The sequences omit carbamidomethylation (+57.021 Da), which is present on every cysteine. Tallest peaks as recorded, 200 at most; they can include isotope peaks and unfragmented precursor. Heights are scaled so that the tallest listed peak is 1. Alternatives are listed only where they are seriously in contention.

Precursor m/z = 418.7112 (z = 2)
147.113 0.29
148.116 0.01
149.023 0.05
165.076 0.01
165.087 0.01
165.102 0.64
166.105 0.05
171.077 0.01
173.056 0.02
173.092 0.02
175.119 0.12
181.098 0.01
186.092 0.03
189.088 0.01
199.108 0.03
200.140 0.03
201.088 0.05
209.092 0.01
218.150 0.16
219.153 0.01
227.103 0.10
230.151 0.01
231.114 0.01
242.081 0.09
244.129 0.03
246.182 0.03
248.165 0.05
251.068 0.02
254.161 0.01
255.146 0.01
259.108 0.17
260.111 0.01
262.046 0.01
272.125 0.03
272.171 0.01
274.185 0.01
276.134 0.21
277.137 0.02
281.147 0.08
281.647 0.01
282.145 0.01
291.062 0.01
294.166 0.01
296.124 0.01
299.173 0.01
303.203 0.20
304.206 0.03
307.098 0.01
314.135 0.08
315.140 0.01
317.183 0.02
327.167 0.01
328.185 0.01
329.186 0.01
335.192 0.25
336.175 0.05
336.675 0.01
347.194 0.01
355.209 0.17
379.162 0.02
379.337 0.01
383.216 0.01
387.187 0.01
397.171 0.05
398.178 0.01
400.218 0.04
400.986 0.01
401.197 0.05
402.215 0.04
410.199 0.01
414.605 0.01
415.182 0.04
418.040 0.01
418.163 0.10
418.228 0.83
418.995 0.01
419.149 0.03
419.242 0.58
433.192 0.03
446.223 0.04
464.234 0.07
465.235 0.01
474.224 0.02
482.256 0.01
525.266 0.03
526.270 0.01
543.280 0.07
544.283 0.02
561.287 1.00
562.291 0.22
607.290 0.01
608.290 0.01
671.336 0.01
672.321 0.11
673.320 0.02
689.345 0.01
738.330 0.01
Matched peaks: 147.113 is y1, 148.116 is y1 13C, 171.077 is ST-H2O internal, 189.088 is ST internal, 199.108 is PE-CO internal, 209.092 is PE-H2O internal, 227.103 is PE internal, 230.151 is y2-H2O, 259.108 is b2-NH3, 260.111 is b2-NH3 13C, 276.134 is b2, 277.137 is b2 13C, 281.147 is y5^2+, 281.647 is y5^2+ 13C, 296.124 is PES-H2O internal, 314.135 is PES internal, 315.140 is PES internal 13C, 317.183 is y3-H2O, 335.192 is y3, 336.175 is y6-H2O^2+, 336.675 is y6-H2O^2+ 13C, 410.199 is p-NH3^2+, 415.182 is PEST internal, 446.223 is y4-H2O, 464.234 is y4, 465.235 is y4 13C, 543.280 is y5-H2O, 544.283 is y5-H2O 13C, 561.287 is y5, 562.291 is y5 13C, 671.336 is y6-H2O, 672.321 is y6-NH3, 673.320 is y6-NH3 13C, 689.345 is y6
Assignment: FQPESTK
How sure: 99%
Alternative assignments: nothing close
Chemical formula: C37H57N9O13 | Monoisotopic mass: 835.4076 Da | Bonds covered: 5 of 6 | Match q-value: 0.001 | Organism: Mus musculus | Stretches of unproven order: S5-T6

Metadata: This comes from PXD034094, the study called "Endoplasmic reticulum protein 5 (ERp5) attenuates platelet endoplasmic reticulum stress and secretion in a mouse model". The sample comes from Mus musculus. Recorded for this sample: genotype: wild type; material: platelet releasate; treatment: thrombin 0.5 U/ml; time: 5 min; sex: male. The sample was digested using trypsin. MS instrument: Q Exactive HF | fragmentation: HCD.